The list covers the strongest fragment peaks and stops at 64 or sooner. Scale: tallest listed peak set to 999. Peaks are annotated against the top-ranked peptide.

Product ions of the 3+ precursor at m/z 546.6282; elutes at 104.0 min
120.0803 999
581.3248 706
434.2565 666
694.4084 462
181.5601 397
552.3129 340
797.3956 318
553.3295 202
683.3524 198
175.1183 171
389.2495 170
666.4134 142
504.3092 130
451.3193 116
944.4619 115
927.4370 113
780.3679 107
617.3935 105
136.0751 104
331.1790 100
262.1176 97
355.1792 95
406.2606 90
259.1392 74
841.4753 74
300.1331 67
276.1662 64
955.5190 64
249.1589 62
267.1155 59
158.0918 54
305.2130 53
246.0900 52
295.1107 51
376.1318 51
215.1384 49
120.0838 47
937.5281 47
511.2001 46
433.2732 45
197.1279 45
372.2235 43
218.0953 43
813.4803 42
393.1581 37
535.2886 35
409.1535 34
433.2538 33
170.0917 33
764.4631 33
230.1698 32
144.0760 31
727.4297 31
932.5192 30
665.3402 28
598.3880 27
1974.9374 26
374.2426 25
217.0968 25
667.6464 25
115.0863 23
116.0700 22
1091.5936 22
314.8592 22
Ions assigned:
175.1183 → y1 +R
276.1662 → y2 +T
389.2495 → y3 +L
552.3129 → y4 +Y
683.3524 → y5 +M
797.3956 → y6 +N
944.4619 → y7 +F
434.2565 → b1 +[+304.2071]-E
581.3248 → b2 +F
694.4084 → b3 +L
841.4753 → b4 +F
955.5190 → b5 +N
158.0918 → y1-NH3
259.1392 → y2-NH3
372.2235 → y3-NH3
535.2886 → y4-NH3
665.3402 → y5-H2O
780.3679 → y6-NH3
927.4370 → y7-NH3
406.2606 → a1
553.3295 → a2
666.4134 → a3
813.4803 → a4
197.1279 → internal LT-H2O
215.1384 → internal LT
218.0953 → internal NM-CO
246.0900 → internal NM
262.1176 → internal FN
267.1155 → internal MY-CO
295.1107 → internal MY
393.1581 → internal FNM
409.1535 → internal NMY
120.0803 → immonium F
136.0751 → immonium Y
305.2130 → cleaved tag
Best match: [+304.2071]-EFLFNMYLTR
How sure: 99%
Elemental formula: C71[13C]7H117N15[15N]2O19S | Calculated monoisotopic mass: 1636.8608 Da | Mass error: +1.2 ppm | Cleavages seen: 9 of 9 | Residues whose order the peaks leave open: none

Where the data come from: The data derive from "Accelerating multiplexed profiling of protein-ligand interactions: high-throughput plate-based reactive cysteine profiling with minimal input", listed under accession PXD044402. Sample origin: Homo sapiens. Sample details: strain: HEK293T; material: cell lysate; extract: DBIA-labelled cysteine peptides, streptavidin enrichment. Enzyme used for proteolysis: trypsin. Instrument: Orbitrap Eclipse (fragmentation by HCD).